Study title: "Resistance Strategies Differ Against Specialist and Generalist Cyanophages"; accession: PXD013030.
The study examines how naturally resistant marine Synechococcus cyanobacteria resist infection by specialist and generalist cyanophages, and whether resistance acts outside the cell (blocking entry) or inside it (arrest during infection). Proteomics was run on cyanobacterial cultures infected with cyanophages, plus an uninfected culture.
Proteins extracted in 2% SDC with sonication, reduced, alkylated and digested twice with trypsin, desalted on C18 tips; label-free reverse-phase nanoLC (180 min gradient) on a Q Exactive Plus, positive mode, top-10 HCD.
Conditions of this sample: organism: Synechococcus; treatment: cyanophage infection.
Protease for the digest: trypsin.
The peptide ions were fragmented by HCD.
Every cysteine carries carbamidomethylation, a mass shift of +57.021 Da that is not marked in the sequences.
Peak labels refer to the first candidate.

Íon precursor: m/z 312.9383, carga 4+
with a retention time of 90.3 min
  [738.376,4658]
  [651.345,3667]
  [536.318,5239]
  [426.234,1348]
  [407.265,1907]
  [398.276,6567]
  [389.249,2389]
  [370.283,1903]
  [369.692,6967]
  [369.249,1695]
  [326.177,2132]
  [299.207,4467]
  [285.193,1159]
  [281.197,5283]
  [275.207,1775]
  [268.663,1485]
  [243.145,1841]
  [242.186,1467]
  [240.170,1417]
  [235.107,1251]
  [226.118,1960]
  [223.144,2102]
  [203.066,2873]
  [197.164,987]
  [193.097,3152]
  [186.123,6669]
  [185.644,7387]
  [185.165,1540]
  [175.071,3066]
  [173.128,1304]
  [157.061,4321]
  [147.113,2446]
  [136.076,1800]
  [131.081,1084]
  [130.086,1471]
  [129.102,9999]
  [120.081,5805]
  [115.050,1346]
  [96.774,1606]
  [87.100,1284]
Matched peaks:
147.113 → y1 +K
275.207 → y2 +K
389.249 → y3 +N
536.318 → y4 +F
268.663 → y4 2+
651.345 → y5 +D
326.177 → y5 2+
738.376 → y6 +S
369.692 → y6 2+
426.234 → y7 2+ +L
186.123 → b2 +GK
299.207 → b3 +L
398.276 → b4 +V
129.102 → y1-H2O
130.086 → y1-NH3
281.197 → b3-H2O
370.283 → a4
175.071 → internal SD-CO
203.066 → internal SD
242.186 → internal KL
243.145 → internal NK
120.081 → immonium F
Best match: GKLVLSDFNKK 99%
Monoisotopic mass: 1247.7238 Da | Precursor error: +0.3 ppm | Share of listed intensity explained: 69% | Measured neutral mass: 1247.724 Da | Order taken from the database: G1-K2